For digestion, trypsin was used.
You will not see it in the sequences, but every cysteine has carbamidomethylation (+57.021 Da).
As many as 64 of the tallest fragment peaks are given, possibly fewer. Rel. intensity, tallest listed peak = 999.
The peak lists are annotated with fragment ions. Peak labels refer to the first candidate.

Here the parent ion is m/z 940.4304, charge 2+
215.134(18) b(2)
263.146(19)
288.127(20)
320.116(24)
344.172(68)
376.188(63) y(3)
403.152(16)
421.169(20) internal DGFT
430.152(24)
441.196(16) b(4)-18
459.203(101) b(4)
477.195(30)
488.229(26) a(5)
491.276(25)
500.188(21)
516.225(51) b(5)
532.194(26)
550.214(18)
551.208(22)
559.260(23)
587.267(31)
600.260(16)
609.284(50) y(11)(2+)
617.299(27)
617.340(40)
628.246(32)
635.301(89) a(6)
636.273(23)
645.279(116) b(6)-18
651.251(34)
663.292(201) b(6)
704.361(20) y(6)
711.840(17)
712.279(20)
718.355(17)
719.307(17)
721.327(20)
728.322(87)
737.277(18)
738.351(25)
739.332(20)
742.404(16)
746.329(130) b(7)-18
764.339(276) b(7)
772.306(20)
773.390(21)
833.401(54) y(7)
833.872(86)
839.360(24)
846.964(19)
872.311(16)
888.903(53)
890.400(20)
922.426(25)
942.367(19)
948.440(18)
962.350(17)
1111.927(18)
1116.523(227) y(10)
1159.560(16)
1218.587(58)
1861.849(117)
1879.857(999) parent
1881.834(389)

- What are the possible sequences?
  TIEDGFTPADESQINSR
Conf.: firm
Could also be: -